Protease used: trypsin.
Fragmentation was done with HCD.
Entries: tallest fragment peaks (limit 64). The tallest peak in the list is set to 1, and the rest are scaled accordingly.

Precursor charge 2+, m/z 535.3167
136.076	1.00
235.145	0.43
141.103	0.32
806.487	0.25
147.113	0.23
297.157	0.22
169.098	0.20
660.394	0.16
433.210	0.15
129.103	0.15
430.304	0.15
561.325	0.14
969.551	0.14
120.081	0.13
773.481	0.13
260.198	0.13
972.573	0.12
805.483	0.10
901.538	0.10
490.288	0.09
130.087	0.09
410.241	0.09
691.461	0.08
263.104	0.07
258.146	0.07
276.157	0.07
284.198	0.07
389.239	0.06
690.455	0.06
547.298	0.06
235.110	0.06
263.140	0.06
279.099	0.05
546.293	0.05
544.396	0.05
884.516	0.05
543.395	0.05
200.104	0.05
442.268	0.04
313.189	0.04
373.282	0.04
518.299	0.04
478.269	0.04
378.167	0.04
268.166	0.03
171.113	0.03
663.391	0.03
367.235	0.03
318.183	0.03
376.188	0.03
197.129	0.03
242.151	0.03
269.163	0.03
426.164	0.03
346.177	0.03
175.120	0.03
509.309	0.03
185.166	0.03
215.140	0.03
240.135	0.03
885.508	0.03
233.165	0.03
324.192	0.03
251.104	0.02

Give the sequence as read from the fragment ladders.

Converting the precursor at m/z 535.3167 (2+) to neutral mass gives 1068.619 Da.

y ladder from the C-terminus, baseline water + proton = 19.018:
y1 147.113: +128.095 = K
y2 276.157: +129.044 = E
y3 389.239: +113.082 = L/I
y4 490.288: +101.049 = T
y5 561.325: +71.037 = A
y6 660.394: +99.069 = V
y7 773.481: +113.087 = L/I
y8 901.538: +128.057 = Q
y9 972.573: +71.035 = A
Between the last y ion and the whole peptide (MH+): 97.05 = P

b ladder, read from the N-terminal end, beginning with a proton (1.007):
b2 169.098: +168.091 = a mass that would fit A + P
b3 297.157: +128.059 = Q
b4 410.241: +113.084 = L/I
b5 509.309: +99.068 = V

Answer: the peptide is PAQLVATLEK, with calculated mass 1068.618 Da. Caveat: nothing in these steps tells L from I.

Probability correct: 99%
Assigned peaks: {"141.103": "a2", "147.113": "y1", "297.157": "b3", "169.098": "b2", "660.394": "y6", "129.103": "y1-H2O", "561.325": "y5", "773.481": "y7", "972.573": "y9", "901.538": "y8", "490.288": "y4", "130.087": "y1-NH3", "410.241": "b4", "258.146": "y2-H2O", "276.157": "y2", "284.198": "int LVA", "389.239": "y3", "884.516": "y8-NH3", "442.268": "y8-H2O^2", "313.189": "int AQL", "663.391": "b7-H2O", "269.163": "a3", "509.309": "b5"}